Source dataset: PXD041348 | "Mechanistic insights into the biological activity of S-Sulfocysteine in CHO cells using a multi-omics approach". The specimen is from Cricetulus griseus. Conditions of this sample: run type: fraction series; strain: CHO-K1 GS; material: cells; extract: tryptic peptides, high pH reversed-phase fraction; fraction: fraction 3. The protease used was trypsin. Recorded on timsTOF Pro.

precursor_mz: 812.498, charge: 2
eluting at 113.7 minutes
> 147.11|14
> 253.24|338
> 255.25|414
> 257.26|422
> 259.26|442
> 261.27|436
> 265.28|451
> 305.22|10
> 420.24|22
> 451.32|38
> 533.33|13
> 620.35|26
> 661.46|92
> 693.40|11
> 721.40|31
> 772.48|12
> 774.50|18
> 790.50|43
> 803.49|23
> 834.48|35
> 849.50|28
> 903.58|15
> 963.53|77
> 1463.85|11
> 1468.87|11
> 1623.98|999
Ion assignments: {"b1": 420.24, "y1": 451.32, "b2": 533.33, "b3": 620.35, "y3": 661.46, "b4": 721.40, "y4-18": 772.48, "y4": 790.50, "prec-18^2": 803.49, "b5": 834.48, "y5": 903.58, "b6": 963.53, "prec": 1623.98}
Ranked matches:
1. [+304.2071]-DISTLEPLK[+304.2071] (prob. 0.55)
2. [+304.2071]-DLSTIEPLK[+304.2071] (prob. 0.30)
The sequence fits with Ile and with Leu.